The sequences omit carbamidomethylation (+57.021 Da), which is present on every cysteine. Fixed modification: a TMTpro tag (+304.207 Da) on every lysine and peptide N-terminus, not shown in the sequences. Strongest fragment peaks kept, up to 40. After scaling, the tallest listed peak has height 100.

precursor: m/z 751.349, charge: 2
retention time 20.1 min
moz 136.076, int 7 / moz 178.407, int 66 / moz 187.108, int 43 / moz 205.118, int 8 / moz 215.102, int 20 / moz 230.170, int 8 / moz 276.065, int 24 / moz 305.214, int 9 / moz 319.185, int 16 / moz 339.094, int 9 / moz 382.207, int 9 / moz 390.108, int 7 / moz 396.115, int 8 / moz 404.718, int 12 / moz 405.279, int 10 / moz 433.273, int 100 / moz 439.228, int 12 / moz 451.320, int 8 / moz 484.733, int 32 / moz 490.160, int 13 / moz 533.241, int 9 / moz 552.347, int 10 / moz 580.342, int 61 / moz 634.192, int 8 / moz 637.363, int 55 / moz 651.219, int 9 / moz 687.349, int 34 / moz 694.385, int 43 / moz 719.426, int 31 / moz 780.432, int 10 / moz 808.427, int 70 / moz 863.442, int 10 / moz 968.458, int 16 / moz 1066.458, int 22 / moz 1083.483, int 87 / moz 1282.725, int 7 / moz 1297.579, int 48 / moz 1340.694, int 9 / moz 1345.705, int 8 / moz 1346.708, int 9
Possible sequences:
  QFGGNCDVDVS | high
Monoisotopic mass: 1500.6839 Da; Explained intensity: 67%; Bonds covered: 8 of 10; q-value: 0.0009; Specificity: one end was not made by the enzyme; Order not fixed by the main ion series: V8-D9, V10-S11
Peaks accounted for: 205.118 y2; 433.273 b1; 580.342 b2; 637.363 b3; 694.385 b4; 808.427 b5; 968.458 b6; 1083.483 b7; 1297.579 b9; 187.108 y2-H2O; 1066.458 b7-NH3; 405.279 a1; 552.347 a2; 780.432 a5; 215.102 internal-DV; 276.065 internal-CD; 390.108 internal-NCD; 490.160 internal-CDVD; 305.214 tag ion

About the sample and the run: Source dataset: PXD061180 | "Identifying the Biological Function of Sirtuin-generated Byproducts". Species: Homo sapiens. The sample: strain: HCT116; material: cell lysate; extract: soluble fraction after 48-58 °C heat gradient; multiplexed treatments: water control, O-acetyl-ADP-ribose, ADP-ribose, nicotinamide, NAD, AMP (1 mM each). Protease used: trypsin. Instrument: Orbitrap Fusion Lumos (fragmentation by HCD).